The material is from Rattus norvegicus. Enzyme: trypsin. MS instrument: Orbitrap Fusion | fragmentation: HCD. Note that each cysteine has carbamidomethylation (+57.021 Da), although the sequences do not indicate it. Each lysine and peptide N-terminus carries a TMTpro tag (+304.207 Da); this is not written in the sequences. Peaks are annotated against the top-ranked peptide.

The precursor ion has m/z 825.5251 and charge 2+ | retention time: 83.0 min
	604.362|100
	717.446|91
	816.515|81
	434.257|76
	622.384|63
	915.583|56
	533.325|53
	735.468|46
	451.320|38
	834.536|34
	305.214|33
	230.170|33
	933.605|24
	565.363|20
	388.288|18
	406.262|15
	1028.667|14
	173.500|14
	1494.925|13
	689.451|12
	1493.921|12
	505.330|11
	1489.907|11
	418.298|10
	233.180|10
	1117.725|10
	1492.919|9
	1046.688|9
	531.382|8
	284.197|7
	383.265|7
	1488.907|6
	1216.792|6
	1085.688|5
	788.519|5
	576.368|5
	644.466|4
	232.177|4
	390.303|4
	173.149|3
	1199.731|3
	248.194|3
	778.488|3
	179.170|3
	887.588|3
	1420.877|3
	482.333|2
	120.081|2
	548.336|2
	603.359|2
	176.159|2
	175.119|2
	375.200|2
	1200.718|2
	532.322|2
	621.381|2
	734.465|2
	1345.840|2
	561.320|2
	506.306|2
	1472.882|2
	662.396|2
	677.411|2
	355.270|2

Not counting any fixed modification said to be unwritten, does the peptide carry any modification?
No reportable modification.

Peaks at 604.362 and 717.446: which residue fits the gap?
Measured gap 113.084 versus residue mass 113.084: a match to leucine or isoleucine (L/I).

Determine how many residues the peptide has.
10 residues in total.

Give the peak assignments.
451.320 → y1+
565.363 → y2+
622.384 → y3+
735.468 → y4+
834.536 → y5+
933.605 → y6+
1046.688 → y7+
1117.725 → y8+
1216.792 → y9+
434.257 → b1+
533.325 → b2+
604.362 → b3+
717.446 → b4+
816.515 → b5+
915.583 → b6+
1028.667 → b7+
1085.688 → b8+
1199.731 → b9+
548.336 → y2-NH3+
406.262 → a1+
505.330 → a2+
576.368 → a3+
689.451 → a4+
788.519 → a5+
887.588 → a6+
284.197 → int VAI
383.265 → int VAIV
305.214 → whole tag

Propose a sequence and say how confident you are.
EVAIVVLGNK
Est. probability: 99%

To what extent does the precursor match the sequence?
Calculated m/z 825.5259 implies an error of -1.0 ppm.

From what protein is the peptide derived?
NFKB inhibitor interacting Ras-like 1 (Nkiras1, A0A8I6APQ3), residues 228 to 237.